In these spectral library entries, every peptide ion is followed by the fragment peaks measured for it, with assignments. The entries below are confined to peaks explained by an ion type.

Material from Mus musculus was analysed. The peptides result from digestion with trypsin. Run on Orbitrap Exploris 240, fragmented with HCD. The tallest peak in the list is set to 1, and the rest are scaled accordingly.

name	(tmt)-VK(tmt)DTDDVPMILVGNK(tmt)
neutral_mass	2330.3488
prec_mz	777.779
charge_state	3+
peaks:
201.102,0.06 [int(PM-CO)]
227.172,0.02 [int(IL)]
229.097,0.15 [int(PM)]
230.166,0.40 [cleaved tag]
301.239,0.03 [a1+]
342.179,0.08 [int(PMI)]
376.270,0.23 [y1+]
401.259,0.13 [b3++]
455.263,0.05 [int(PMIL)]
490.311,0.05 [y2+]
509.294,0.16 [b5++]
530.307,0.03 [y3-NH3+]
547.331,0.40 [y3+]
557.801,0.04 [b6-H2O++]
566.807,1.00 [b6++]
616.340,0.35 [b7++]
646.398,0.34 [y4+]
664.867,0.24 [b8++]
730.384,0.24 [b9++]
759.480,0.23 [y5+]
786.926,0.03 [b10++]
801.515,0.03 [b3+]
872.560,0.09 [y6+]
1003.598,0.03 [y7+]
1017.585,0.03 [b5+]
1100.651,0.09 [y8+]
1132.606,0.31 [b6+]
1231.668,0.11 [b7+]
Chance of being right: 99%

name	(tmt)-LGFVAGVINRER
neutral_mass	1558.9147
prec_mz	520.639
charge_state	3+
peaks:
112.085,0.14 [imm. R-NH3]
120.079,0.46 [imm. F]
175.116,0.58 [y1+]
177.099,0.09 [int(GF-CO)]
205.094,0.07 [int(GF)]
228.131,0.05 [int(IN)]
230.166,0.51 [cleaved tag]
304.157,0.11 [y2+]
315.254,0.11 [a1+]
343.249,0.14 [b1+]
344.193,0.07 [y5++]
400.269,0.46 [b2+]
443.229,0.06 [y3-NH3+]
457.755,0.07 [y8++]
507.289,0.05 [y9++]
547.335,1.00 [b3+]
557.270,0.36 [y4-NH3+]
574.296,0.07 [y4+]
609.331,0.22 [y11++]
618.409,0.12 [a4+]
646.402,0.49 [b4+]
670.352,0.44 [y5-NH3+]
687.373,0.15 [y5+]
717.438,0.17 [b5+]
769.417,0.08 [y6-NH3+]
774.458,0.54 [b6+]
826.438,0.42 [y7-NH3+]
843.465,0.11 [y7+]
845.529,0.07 [a7+]
873.532,0.08 [b7+]
874.531,0.08 [b7+ 13C]
897.474,0.38 [y8-NH3+]
914.501,0.16 [y8+]
996.541,0.11 [y9-NH3+]
1013.569,0.05 [y9+]
1200.625,0.10 [y11-NH3+]
1217.655,0.06 [y11+]
Chance of being right: 99%

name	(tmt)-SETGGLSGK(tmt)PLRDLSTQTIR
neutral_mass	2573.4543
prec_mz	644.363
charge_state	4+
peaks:
158.090,0.13 [y1-NH3+]
175.116,1.00 [y1+]
230.167,0.80 [cleaved tag]
317.197,0.12 [b1+]
415.281,0.11 [int(GK(tmt))]
446.238,0.17 [b2+]
502.312,0.19 [int(SGK(tmt))]
517.302,0.12 [y4+]
586.328,0.35 [b13+++]
604.304,0.14 [b4+]
618.348,0.14 [y5+]
638.359,0.59 [b9++]
640.109,0.26 [prec-NH3++++]
640.359,0.28 [prec-NH3++++ 13C]
650.363,0.20 [y11++]
653.032,0.11 [b15+++]
661.325,0.78 [b5+]
705.377,0.35 [y6+]
710.401,0.16 [y18+++]
710.735,0.25 [y18+++ 13C]
729.396,0.28 [b17+++]
746.411,0.11 [a6+]
753.416,0.15 [y19+++]
763.082,0.17 [b18+++]
774.406,0.21 [b6+]
818.458,0.38 [y7+]
857.500,0.12 [y13++]
870.473,0.15 [b13-NH3++]
870.975,0.21 [b13-NH3++ 13C]
892.501,0.12 [y14-NH3++]
901.014,0.17 [y14++]
933.485,0.22 [y8+]
1014.576,0.12 [y17++]
1015.080,0.18 [y17++ 13C]
1072.556,0.10 [y9-NH3+]
1282.691,0.24 [y11-NH3+]
Chance of being right: 99%